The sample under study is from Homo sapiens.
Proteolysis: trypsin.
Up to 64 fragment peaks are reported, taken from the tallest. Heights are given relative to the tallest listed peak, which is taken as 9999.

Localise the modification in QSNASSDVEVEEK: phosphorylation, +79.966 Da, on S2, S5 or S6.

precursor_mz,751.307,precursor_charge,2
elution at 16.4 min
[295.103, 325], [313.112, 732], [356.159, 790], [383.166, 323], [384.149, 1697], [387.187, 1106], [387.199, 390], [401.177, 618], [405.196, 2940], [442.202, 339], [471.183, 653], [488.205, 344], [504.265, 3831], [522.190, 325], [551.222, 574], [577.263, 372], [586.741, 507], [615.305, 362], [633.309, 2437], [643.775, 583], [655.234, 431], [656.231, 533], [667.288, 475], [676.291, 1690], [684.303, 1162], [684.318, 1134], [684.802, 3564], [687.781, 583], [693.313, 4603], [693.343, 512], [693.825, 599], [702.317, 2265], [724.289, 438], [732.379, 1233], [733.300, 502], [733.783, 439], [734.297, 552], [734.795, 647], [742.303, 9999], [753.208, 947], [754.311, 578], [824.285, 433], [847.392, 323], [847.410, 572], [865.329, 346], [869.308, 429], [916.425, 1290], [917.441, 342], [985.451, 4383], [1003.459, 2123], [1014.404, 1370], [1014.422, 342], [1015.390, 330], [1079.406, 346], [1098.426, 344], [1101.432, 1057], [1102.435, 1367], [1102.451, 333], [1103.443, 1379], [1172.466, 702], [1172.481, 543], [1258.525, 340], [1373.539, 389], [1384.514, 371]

The site is S6: QSNASS(ph)DVEVEEK. Supporting ion data: b5 at 488.205 and y8 at 1014.404. Fit: S6, not S5. Evidence: y8 at 1014.404, y9 at 1101.432 and y10 at 1172.466. Fits S6. Does not fit S2.

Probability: 99%
Labelled peaks: 405.20 is y3; 504.27 is y4; 633.31 is y5; 732.38 is y6; 847.41 is y7; 1014.40 is y8; 1101.43 is y9; 551.22 is y9^2; 1172.47 is y10; 586.74 is y10^2; 1373.54 is y12; 401.18 is b4; 488.21 is b5; 869.31 is b8; 387.19 is y3-18; 615.31 is y5-18; 916.43 is y8-98; 1003.46 is y9-98; 313.11 is b3-17; 383.17 is b4-18; 384.15 is b4-17; 471.18 is b5-17; 753.21 is b7-17; 1079.41 is b10-18; 702.32 is parent-98^2; 742.30 is parent-18^2; 1102.44 is y9 13C; 1103.44 is y9 13C2